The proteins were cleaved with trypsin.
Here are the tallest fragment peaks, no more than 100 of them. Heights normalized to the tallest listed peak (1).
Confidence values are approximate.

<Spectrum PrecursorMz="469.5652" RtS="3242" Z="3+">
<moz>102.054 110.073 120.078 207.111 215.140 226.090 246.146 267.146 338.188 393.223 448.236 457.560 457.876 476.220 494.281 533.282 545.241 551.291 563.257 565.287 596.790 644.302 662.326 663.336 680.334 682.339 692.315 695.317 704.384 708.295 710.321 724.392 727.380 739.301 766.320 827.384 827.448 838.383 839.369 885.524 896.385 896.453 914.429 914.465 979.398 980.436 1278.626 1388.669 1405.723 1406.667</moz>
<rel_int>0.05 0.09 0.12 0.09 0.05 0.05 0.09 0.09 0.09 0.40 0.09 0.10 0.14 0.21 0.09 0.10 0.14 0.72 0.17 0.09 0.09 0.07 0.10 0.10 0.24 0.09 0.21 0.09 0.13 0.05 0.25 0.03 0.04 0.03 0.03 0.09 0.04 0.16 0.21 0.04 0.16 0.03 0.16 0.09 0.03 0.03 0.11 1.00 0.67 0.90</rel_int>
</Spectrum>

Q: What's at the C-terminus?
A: It is arginine (R).

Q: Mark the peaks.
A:
393.22	y3
494.28	y4
551.29	y5
680.33	y6
914.43	y8
1278.63	y11
533.28	y5-H2O
267.15	y5-H2O++
662.33	y6-H2O
338.19	b3-H2O
476.22	b4-NH3
563.26	b5-NH3
710.32	b6-NH3
838.38	b7-H2O
839.37	b7-NH3
896.39	b8-NH3
102.05	Imm-E
110.07	Imm-H

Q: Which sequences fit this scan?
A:
1. QNIHSFEGTFAR (99%)